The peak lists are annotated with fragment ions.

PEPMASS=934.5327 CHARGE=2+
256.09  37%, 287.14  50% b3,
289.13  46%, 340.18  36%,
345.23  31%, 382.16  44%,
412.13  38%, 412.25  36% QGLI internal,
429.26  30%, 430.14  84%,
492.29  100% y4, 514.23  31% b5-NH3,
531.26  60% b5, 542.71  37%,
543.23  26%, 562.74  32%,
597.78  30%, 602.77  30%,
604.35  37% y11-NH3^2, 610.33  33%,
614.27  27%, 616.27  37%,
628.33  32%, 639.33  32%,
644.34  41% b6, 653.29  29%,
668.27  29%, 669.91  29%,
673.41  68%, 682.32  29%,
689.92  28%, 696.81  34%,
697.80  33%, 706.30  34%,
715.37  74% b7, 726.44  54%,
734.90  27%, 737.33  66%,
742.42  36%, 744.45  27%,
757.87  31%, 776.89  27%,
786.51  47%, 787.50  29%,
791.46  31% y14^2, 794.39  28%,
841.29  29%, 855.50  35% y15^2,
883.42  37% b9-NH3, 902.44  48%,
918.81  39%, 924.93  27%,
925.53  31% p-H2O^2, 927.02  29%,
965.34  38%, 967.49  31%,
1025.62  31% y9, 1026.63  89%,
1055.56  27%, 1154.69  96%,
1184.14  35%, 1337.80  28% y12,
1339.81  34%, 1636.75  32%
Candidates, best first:
  TGQMLLAQGLILHFLGR - very likely, 90%
Mods: none
Explained intensity: 25%
Source protein: Cysteine protease ATG4C (ATG4C, Q96DT6)
Location: 115-131
Neutral mass: 1867.051 Da

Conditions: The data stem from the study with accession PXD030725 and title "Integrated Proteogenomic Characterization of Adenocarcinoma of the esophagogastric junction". Taxon: Homo sapiens. Experimental condition: material: esophagogastric junction tissue. The protease used was trypsin. Acquisition was done on autoflex.